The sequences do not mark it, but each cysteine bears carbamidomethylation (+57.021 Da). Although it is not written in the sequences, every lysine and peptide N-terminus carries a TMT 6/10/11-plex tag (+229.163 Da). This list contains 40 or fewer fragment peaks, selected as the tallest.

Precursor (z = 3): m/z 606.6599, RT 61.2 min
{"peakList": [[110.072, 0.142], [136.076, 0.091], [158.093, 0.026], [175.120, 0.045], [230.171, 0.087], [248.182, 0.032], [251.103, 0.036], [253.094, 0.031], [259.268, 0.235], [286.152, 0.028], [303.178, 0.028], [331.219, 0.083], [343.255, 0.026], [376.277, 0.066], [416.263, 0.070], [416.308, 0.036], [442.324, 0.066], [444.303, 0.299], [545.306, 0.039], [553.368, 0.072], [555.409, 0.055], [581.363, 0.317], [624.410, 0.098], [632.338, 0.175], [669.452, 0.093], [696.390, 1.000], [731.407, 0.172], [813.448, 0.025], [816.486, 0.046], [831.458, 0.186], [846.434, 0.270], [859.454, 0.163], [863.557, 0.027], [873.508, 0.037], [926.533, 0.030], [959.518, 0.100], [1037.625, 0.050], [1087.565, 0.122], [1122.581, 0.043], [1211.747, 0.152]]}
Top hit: TIHDYIDVSEIAGR (99%)
Elemental formula: C77[13C]4H129N20[15N]O26
Calculated mass: 1816.9522 Da
Backbone bonds with an ion: 12 of 13
Source protein: Oligoribonuclease NrnB (nrnB, O31824)
Species: Bacillus subtilis
Marked peaks: y1 175.12 | y3 303.18 | y4 416.26 | y5 545.31 | y6 632.34 | y7 731.41 | y8 846.43 | y9 959.52 | y10 1122.58 | b1 331.22 | b2 444.30 | b3 581.36 | b4 696.39 | b5 859.45 | b7 1087.57 | y1-NH3 158.09 | y3-NH3 286.15 | a2 416.31 | a3 553.37 | a5 831.46 | internal HD 253.09 | imm. H 110.07 | imm. Y 136.08 | cleaved tag 230.17

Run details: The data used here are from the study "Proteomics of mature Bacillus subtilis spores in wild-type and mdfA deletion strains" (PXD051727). The sample was sourced from Bacillus subtilis PY79. Recorded for this sample: strain: PY79; material: mature spores; extract: high pH reversed-phase peptide fraction; fraction: 4. Digestion enzyme: trypsin. The experiment used Orbitrap Fusion as its mass spectrometer.